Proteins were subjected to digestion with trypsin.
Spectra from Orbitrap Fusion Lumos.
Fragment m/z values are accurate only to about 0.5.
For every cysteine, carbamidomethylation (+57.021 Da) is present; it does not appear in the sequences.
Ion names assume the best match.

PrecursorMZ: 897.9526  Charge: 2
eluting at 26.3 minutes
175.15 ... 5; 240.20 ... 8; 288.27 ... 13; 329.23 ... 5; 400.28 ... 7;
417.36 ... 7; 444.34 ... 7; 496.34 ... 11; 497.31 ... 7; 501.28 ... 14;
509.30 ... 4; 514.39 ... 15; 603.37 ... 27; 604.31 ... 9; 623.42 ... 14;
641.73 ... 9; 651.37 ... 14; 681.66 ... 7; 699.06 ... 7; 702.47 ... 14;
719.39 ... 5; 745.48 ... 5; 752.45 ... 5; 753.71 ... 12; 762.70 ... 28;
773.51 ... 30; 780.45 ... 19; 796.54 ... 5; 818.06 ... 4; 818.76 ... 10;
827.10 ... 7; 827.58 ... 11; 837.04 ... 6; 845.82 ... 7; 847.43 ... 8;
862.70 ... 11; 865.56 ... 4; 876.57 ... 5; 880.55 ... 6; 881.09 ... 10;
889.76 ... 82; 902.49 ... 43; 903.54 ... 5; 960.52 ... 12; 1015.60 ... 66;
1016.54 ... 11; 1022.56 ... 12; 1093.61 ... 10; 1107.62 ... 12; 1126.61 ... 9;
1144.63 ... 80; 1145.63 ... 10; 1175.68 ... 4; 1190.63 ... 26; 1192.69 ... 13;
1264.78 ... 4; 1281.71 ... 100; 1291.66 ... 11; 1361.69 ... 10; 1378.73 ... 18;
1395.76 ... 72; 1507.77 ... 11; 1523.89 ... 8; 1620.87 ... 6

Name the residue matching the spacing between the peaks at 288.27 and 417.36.
The step is 129.09; glutamate (E) has residue mass 129.04 and matches it.

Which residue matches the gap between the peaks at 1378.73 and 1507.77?
The two peaks differ by 129.04; this matches glutamate (E), residue mass 129.04.

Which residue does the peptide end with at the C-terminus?
Arginine (R)

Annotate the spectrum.
175.15 [y1+], 288.27 [y2+], 417.36 [y3+], 603.37 [y5+], 702.47 [y6+], 773.51 [y7+], 902.49 [y8+], 1015.60 [y9+], 1144.63 [y10+], 1281.71 [y11+], 641.73 [y11++], 1395.76 [y12+], 1523.89 [y13+], 762.70 [y13++], 827.10 [y14++], 862.70 [y15++], 514.39 [b5+], 651.37 [b6+], 780.45 [b7+], 1022.56 [b9+], 1093.61 [b10+], 1192.69 [b11+], 1378.73 [b13+], 1507.77 [b14+], 1620.87 [b15+], 1126.61 [y10-H2O+], 1264.78 [y11-NH3+], 818.06 [y14-H2O++], 496.34 [b5-H2O+], 876.57 [b8-NH3+], 1175.68 [b11-NH3+], 1361.69 [b13-NH3+], 623.42 [a6+], 752.45 [a7+], 865.56 [a8+], 604.31 [y5+ isotope], 903.54 [y8+ isotope], 1016.54 [y9+ isotope], 1145.63 [y10+ isotope]

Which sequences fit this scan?
AAEKNHEIEAVGEELR, 99%

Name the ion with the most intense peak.
m/z 1281.71 is labelled y11+, which refers to the last 11 residues (HEIEAVGEELR), charge 1+.